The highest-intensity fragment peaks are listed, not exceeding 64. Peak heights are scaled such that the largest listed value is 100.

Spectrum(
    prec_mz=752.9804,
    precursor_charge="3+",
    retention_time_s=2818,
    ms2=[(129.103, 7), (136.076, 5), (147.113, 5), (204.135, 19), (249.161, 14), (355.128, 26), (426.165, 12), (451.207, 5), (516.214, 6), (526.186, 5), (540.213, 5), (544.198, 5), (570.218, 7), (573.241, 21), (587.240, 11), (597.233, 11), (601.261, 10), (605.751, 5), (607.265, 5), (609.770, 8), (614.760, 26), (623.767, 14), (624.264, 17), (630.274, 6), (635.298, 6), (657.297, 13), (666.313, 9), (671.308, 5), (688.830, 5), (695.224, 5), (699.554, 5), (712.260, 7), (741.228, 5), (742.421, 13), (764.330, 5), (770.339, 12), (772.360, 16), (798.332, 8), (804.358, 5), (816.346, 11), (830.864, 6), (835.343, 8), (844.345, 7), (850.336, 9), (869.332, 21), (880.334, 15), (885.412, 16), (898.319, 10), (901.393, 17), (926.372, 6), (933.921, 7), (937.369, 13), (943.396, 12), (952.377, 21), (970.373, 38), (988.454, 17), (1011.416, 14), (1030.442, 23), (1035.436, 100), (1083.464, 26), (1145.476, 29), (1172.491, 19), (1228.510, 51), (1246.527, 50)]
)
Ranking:
* LYKDDHEEDTIGEDGNAC(+47.98)GK | high, 90%
Modifications: trioxidation on C18 | Precursor error: +3.1 ppm | Cleavages seen: 15 of 19 | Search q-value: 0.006 | Observed mass: 2255.919 Da | Order taken from the database: L1-D4, G12-E13
What each peak is: y1 (147.113), y2 (204.135), y3 (355.128), y4 (426.165), y5 (540.213), y6 (597.233), y7 (712.260), y9 (898.319), y10 (1011.416), y16 2+ (869.332), b5 (635.298), b6 (772.360), b7 (901.393), b7 2+ (451.207), b8 (1030.442), b9 (1145.476), b9 2+ (573.241), b10 (1246.527), b10 2+ (623.767), b14 2+ (830.864), y1-H2O (129.103), y7-NH3 (695.224), b10-H2O (1228.510), b10-H2O 2+ (614.760), b11-H2O 2+ (671.308), b13-H2O 2+ (764.330), b17-NH3 2+ (943.396), a2 (249.161), imm(Y) (136.076), b10 2+ 13C (624.264)

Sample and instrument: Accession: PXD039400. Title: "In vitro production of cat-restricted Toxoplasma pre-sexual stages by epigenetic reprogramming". The study covers Homo sapiens and Toxoplasma gondii RH. Sample details: strain: RH AP2XII-1 mAID / AP2XI-2 mAID; material: infected human foreskin fibroblast cells; genotype: AP2XII-1 and AP2XI-2 conditional double knockdown (auxin-inducible degron); treatment: indole-3-acetic acid (AP2 depletion); time: 48 h; medium: DMEM with 10% fetal bovine serum. The proteins underwent trypsin digestion. Data were collected on Q Exactive HF.